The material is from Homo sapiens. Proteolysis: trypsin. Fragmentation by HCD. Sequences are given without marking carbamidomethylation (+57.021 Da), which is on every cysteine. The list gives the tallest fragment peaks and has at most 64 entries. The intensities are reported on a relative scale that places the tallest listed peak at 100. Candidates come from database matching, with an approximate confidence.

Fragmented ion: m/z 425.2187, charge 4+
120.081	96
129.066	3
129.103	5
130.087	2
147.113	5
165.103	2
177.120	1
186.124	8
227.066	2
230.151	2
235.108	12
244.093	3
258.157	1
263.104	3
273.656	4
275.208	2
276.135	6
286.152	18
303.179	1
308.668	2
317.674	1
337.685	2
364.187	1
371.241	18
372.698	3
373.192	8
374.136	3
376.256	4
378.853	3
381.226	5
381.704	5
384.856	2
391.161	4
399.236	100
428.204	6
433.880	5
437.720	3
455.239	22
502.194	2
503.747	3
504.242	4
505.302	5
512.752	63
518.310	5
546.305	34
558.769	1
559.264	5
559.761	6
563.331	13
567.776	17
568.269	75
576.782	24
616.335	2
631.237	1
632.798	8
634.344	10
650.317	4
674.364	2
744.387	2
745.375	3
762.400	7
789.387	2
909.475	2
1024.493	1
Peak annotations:
- 147.113: y1 +K
- 275.208: y2 +K
- 376.256: y3 +T
- 505.302: y4 +E
- 634.344: y5 +E
- 317.674: y5^2
- 762.400: y6 +Q
- 381.704: y6^2
- 909.475: y7 +F
- 455.239: y7^2
- 1024.493: y8 +D
- 512.752: y8^2
- 576.782: y9^2 +Q
- 384.856: y9^3
- 650.317: y10^2 +F
- 433.880: y10^3
- 286.152: b2 +RE
- 399.236: b3 +I
- 546.305: b4 +F
- 273.656: b4^2
- 674.364: b5 +Q
- 337.685: b5^2
- 789.387: b6 +D
- 129.103: y1-H2O
- 130.087: y1-NH3
- 616.335: y5-H2O
- 308.668: y5-H2O^2
- 744.387: y6-H2O
- 745.375: y6-NH3
- 372.698: y6-H2O^2
- 373.192: y6-NH3^2
- 503.747: y8-H2O^2
- 504.242: y8-NH3^2
- 567.776: y9-H2O^2
- 568.269: y9-NH3^2
- 381.226: b3-H2O
- 258.157: a2
- 371.241: a3
- 518.310: a4
- 230.151: int. TK
- 235.108: int. DF-CO
- 244.093: int. QD
- 263.104: int. DF
- 276.135: int. FQ
- 391.161: int. FQD
- 120.081: F immonium
Call: REIFQDFQEETKK
Conf.: secure
Modified residues: none; Mass error: +2.1 ppm; Protein match: La-related protein 1B (LARP1B, Q659C4); Residues: 790-802; Taxon: Homo sapiens; Neutral mass: 1696.846 Da